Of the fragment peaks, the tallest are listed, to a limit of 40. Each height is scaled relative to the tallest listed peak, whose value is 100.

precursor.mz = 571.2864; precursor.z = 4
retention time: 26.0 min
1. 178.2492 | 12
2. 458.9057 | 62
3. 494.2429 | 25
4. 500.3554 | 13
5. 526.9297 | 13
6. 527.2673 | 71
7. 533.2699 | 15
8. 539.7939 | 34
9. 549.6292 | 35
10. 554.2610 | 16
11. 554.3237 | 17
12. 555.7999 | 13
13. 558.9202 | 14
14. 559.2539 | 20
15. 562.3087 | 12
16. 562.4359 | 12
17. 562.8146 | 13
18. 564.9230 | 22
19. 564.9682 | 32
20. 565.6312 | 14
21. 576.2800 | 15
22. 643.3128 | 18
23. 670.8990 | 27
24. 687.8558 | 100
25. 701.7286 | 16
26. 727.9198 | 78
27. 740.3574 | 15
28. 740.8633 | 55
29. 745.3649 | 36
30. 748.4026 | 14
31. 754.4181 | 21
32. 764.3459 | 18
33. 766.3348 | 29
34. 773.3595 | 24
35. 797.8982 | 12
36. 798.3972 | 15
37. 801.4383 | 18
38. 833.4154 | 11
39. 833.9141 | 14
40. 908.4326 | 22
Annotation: 687.8558 y11++, 458.9057 y11+++, 797.8982 y13++ +GY, 833.4154 y14++ +A, 745.3649 b7, 908.4326 b8 +Y, 494.2429 b9-H2O++, 559.2539 b10-NH3++, 798.3972 y13++ iso1, 833.9141 y14++ iso1
Candidates: {"RLM[Oxidation]AEAGYPEESC[Carbamidomethyl]KRVEKL": "60%", "another sequence or form": "40%"}

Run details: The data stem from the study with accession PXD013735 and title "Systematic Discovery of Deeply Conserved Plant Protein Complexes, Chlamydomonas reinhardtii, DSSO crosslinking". The sample is from Chlamydomonas reinhardtii. Conditions of this sample: run type: fraction series; strain: UTEX 90; material: whole-cell native extract; treatment: DSSO crosslinking (0.5 mM, 1 hour); extract: size exclusion chromatography fraction of native extract; fraction: SEC fraction 16. The digesting enzyme was chymotrypsin. Tandem mass spectra were obtained on Orbitrap Fusion Lumos by means of CID fragmentation.